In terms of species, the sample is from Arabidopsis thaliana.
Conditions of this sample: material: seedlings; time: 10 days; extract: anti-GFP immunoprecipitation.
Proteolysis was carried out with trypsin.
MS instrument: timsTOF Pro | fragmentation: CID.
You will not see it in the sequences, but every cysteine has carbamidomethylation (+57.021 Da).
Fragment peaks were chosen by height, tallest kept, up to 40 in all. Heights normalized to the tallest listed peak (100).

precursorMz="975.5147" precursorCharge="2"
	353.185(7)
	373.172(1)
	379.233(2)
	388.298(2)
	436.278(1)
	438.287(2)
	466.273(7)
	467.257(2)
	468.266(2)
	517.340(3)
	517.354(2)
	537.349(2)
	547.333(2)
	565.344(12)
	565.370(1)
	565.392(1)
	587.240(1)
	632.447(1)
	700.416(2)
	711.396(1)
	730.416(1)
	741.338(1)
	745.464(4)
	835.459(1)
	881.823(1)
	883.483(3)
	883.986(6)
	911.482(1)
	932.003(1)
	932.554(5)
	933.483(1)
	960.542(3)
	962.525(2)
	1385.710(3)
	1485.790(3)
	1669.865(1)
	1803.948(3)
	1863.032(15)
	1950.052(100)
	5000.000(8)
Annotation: 353.185 is b4, 388.298 is y3, 466.273 is b5, 517.340 is y4, 537.349 is a6, 547.333 is b6-H2O, 565.344 is b6, 745.464 is y6, 883.483 is y15++, 932.003 is y16++, 960.542 is y8, 1385.710 is y11, 1803.948 is b16, 1863.032 is y16, 1950.052 is p
Peptide: SPPALVYDFSQLDEKLK
Estimated confidence: 99%
Chemical formula: C90H140N20O28; Precursor error: +0.1 ppm; Matched intensity: 77%; Bond coverage: 10 of 16; Observed mass: 1949.015 Da